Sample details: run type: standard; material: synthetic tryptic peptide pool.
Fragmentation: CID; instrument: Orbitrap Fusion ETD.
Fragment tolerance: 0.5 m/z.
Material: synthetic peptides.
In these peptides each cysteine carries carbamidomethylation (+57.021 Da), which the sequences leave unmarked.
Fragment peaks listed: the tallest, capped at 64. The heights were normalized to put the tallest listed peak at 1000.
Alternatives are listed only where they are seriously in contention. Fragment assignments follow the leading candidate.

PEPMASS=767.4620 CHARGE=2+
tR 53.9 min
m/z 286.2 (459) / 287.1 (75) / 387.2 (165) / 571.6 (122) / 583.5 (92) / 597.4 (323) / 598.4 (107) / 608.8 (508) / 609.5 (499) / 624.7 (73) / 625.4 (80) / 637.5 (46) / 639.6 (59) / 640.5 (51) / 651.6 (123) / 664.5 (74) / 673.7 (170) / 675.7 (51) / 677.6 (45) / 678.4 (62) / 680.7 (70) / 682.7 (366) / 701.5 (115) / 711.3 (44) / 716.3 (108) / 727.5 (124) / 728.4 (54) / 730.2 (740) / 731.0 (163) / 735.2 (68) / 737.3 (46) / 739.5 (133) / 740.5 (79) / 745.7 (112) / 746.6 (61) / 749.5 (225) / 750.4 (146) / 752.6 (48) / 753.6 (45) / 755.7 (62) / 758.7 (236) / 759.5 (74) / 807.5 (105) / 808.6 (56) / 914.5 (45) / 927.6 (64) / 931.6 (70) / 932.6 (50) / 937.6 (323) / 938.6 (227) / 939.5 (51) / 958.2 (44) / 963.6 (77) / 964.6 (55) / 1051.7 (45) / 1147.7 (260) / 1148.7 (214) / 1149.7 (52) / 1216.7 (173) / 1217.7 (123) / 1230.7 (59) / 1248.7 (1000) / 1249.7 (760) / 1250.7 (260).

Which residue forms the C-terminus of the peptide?
G (glycine).

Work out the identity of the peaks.
* 286.2 = y3
* 387.2 = y4
* 597.4 = y6
* 807.5 = y8
* 963.6 = y9
* 1216.7 = y12
* 608.8 = y12²⁺
* 682.7 = y13²⁺
* 727.5 = b7
* 937.6 = b9
* 1147.7 = b11
* 1248.7 = b12
* 1230.7 = b12-H2O
* 673.7 = b13²⁺ or y13-H2O²⁺
* 730.2 = b14²⁺ or y14-H2O²⁺
* 758.7 = precursor-H2O²⁺
* 598.4 = y6+i
* 728.4 = b7+i
* 808.6 = y8+i
* 938.6 = b9+i
* 964.6 = y9+i
* 1148.7 = b11+i
* 1217.7 = y12+i
* 1249.7 = b12+i

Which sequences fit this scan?
GLFPGVRPLPITPIG (99%)

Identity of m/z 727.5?
The ion at m/z 727.5 is b7, corresponding to the first 7 residues (GLFPGVR), charge 1+.

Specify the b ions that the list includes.
b7, b9, b11 and b12.

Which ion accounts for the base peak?
The ion at m/z 1248.7 is b12, corresponding to the first 12 residues (GLFPGVRPLPIT), charge 1+.

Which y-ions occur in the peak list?
y3, y4, y6, y8, y9, y12 and y13.